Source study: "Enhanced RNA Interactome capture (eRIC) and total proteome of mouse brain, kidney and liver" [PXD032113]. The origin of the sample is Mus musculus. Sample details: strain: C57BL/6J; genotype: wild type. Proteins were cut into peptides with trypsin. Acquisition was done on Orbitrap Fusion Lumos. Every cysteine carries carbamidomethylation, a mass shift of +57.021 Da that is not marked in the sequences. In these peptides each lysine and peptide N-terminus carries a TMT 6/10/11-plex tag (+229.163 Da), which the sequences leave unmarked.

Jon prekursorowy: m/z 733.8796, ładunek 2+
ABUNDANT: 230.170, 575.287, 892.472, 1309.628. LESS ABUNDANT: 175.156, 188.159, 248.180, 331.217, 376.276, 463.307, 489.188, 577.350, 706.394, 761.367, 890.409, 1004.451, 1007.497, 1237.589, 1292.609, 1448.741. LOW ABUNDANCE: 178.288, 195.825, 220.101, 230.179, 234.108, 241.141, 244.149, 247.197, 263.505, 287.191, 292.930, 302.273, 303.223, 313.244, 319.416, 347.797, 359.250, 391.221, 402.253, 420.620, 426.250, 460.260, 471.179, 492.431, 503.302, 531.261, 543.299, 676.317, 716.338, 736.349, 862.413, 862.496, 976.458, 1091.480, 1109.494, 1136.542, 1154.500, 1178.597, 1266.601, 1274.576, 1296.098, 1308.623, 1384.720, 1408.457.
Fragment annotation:
y1 +K 376.276
y2 +S 463.307
y3 +N 577.350
y4 +E 706.394
y5 +W 892.472
y6 +D 1007.497
y7 +E 1136.542
b1 +T 331.217
b2 +E 460.260
b3 +D 575.287
b4 +W 761.367
b5 +E 890.409
b6 +N 1004.451
b7 +S 1091.480
y1-NH3 359.250
a1 303.223
a5 862.413
a6 976.458
cleaved tag 230.170
Sequence: TEDWENSK (prob. 0.99)
Modifications: only the fixed ones; Theoretical neutral mass: 1465.7455 Da; Precursor mass error: -0.6 ppm; Intensity explained: 57%; Bonds covered: 7 of 7; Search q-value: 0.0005; Source protein: Small ribosomal subunit protein mS35 (Mrps35, Q8BJZ4); Observed mass: 1465.745 Da; Order taken from the database: none